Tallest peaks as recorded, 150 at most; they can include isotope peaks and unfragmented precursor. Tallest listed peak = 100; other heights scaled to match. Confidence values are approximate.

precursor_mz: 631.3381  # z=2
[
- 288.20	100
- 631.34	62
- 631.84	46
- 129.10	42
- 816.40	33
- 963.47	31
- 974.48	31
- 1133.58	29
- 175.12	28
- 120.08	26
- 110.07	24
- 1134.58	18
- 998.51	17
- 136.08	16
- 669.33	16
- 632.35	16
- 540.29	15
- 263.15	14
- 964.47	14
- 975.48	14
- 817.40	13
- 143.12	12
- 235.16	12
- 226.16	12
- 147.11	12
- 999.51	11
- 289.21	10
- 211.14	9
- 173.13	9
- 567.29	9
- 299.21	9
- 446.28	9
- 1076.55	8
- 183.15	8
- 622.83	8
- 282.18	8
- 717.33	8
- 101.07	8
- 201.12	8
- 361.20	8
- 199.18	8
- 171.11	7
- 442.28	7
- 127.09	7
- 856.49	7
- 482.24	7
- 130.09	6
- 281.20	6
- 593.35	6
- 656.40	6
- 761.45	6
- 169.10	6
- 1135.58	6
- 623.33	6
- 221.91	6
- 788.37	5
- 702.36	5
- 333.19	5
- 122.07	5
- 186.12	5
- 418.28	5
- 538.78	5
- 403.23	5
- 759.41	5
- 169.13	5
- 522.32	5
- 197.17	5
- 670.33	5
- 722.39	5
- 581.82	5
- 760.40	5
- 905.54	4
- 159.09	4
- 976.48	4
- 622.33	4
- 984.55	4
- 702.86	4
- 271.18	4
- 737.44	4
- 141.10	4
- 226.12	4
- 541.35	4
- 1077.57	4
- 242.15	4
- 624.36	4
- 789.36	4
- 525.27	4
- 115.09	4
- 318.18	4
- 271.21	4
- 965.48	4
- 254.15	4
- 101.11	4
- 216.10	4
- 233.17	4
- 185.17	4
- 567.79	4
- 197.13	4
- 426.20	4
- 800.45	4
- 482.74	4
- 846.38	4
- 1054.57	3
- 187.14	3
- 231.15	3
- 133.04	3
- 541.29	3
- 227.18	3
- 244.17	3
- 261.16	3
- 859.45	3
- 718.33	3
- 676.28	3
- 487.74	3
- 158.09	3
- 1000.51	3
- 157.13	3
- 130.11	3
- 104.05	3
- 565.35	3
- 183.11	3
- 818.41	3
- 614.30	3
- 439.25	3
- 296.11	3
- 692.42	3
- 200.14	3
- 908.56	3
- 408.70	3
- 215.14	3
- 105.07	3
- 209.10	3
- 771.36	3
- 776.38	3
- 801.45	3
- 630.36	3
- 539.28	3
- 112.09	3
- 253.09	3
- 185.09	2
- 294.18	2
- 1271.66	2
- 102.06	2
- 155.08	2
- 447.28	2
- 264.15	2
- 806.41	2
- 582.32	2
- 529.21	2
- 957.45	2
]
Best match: KGLFFEHDLR (prob. 0.99)
Monoisotopic mass: 1260.6615 Da
Precursor mass error: +0.1 ppm
Matched intensity: 61%
Backbone bonds with an ion: 9 of 9
Protein match: Protein CASC3 (CASC3, O15234)
Location: 185-194
Species: Homo sapiens
Order taken from the database: none
Peak labels: 101.11 a1+, 102.06 immonium E, 110.07 immonium H, 112.09 immonium R-NH3, 120.08 immonium F, 143.12 int. GL-CO, 158.09 y1-NH3+, 169.10 b2-NH3+, 171.11 int. GL, 175.12 y1+, 186.12 b2+, 233.17 int. LF-CO, 253.09 int. HD, 261.16 int. LF, 271.18 y2-NH3+, 271.21 a3+, 281.20 b3-H2O+, 282.18 b3-NH3+, 288.20 y2+, 289.21 y2+ isotope, 299.21 b3+, 318.18 int. GLF, 403.23 y3+, 408.70 y6++, 418.28 a4+, 446.28 b4+, 447.28 b4+ isotope, 482.24 y7++, 482.74 y7++ isotope, 487.74 b8++, 529.21 int. FEHD, 538.78 y8++, 539.28 y8++ isotope, 540.29 y4+, 541.29 y4+ isotope, 565.35 a5+, 567.29 y9++, 567.79 y9++ isotope, 593.35 b5+, 622.33 prec-H2O++, 622.83 prec-NH3++, 623.33 prec-NH3++ isotope, 631.34 prec++, 631.84 prec++ isotope, 632.35 prec++ 2nd isotope, 669.33 y5+, 670.33 y5+ isotope, 722.39 b6+, 816.40 y6+, 817.40 y6+ isotope, 818.41 y6+ 2nd isotope, 859.45 b7+, 957.45 b8-NH3+, 963.47 y7+, 964.47 y7+ isotope, 965.48 y7+ 2nd isotope, 974.48 b8+, 975.48 b8+ isotope, 976.48 b8+ 2nd isotope, 1076.55 y8+, 1077.57 y8+ isotope, 1133.58 y9+, 1134.58 y9+ isotope, 1135.58 y9+ 2nd isotope

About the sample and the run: The origin of the sample is Homo sapiens. The proteins underwent trypsin digestion. Tandem mass spectra were obtained by HCD.